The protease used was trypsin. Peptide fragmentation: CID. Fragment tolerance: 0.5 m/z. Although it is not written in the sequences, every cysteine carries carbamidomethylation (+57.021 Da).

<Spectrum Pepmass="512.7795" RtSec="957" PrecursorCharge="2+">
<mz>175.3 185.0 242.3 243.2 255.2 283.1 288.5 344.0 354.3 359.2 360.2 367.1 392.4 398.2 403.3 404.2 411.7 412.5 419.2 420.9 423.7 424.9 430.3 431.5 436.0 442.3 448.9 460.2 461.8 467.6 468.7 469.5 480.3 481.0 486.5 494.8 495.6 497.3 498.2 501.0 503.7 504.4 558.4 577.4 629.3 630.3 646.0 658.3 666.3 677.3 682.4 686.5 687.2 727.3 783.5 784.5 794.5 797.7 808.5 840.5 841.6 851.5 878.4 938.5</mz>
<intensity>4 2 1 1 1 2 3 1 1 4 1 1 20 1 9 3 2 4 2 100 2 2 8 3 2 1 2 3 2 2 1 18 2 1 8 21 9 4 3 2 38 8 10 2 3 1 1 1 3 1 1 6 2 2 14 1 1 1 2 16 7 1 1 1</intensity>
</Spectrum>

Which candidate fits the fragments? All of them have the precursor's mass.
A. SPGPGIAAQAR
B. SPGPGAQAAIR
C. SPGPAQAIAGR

The answer is B.

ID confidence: confident, 99%
Identified fragments: 175.3 is y1 | 359.2 is y3 | 360.2 is y3 iso1 | 392.4 is y8(2+) | 420.9 is y9(2+) | 430.3 is y4 | 469.5 is y10(2+) | 503.7 is p-H2O(2+) | 558.4 is y5 | 577.4 is b7-H2O | 629.3 is y6 | 630.3 is y6 iso1 | 666.3 is b8 | 686.5 is y7 | 783.5 is y8 | 784.5 is y8 iso1 | 840.5 is y9 | 841.6 is y9 iso1